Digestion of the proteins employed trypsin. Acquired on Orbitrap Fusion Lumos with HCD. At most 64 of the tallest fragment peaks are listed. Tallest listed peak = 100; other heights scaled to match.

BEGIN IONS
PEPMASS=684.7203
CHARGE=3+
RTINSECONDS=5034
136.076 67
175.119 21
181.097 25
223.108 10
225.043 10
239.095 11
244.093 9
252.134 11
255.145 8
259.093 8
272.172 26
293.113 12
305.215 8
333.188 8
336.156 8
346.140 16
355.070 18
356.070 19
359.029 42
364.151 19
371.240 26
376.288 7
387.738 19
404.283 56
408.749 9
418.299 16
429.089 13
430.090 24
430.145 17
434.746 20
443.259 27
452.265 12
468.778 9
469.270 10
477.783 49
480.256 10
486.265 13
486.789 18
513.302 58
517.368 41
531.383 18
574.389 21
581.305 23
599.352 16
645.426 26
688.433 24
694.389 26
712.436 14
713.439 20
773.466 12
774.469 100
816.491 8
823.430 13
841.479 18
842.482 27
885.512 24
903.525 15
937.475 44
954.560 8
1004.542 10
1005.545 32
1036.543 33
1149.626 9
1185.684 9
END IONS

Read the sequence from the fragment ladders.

Precursor record: m/z 684.7203 | charge 3+ | neutral mass 2051.139 Da.

y series, read from the C-terminus, beginning at water plus a proton (19.018):
y1 175.119: +156.101 = R
y3 333.188: +158.069 = a gap, perhaps A + S, or G + T
y4 480.256: +147.068 = F
y5 581.305: +101.049 = T
y6 694.389: +113.084 = L/I
y7 823.430: +129.041 = E
y8 937.475: +114.045 = N
y9 1036.543: +99.068 = V
y10 1149.626: +113.083 = L/I
Gap between the last y ion and the whole peptide (MH+): 902.52 = a gap, left open

b series read N-terminus first; origin at a proton (1.007):
b1 404.283: +403.276 = V with the terminal +304.21
b2 517.368: +113.085 = L/I
b3 574.389: +57.021 = G
b4 688.433: +114.044 = N
b5 816.491: +128.058 = Q
b6 903.525: +87.034 = S

Result: [TMTpro]-VLGNQSLVNELTF<gap 158.069>R, incomplete where a mass is shown. Any L could be I.

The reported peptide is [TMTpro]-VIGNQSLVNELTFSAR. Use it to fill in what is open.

158.069 = SA (calculated 158.069)
Its calculated mass is 2051.134 Da, and the precursor gives 2051.139.

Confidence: 99%
Matched peaks: y1 = 175.12, whole tag = 305.22, y3 = 333.19, TFS internal = 336.16, a1 = 376.29, b1 = 404.28, y4 = 480.26, b2 = 517.37, b3 = 574.39, y5 = 581.31, b4 = 688.43, y6 = 694.39, b5 = 816.49, y7 = 823.43, b6-H2O = 885.51, b6 = 903.53, y8 = 937.48, y9 = 1036.54, y10 = 1149.63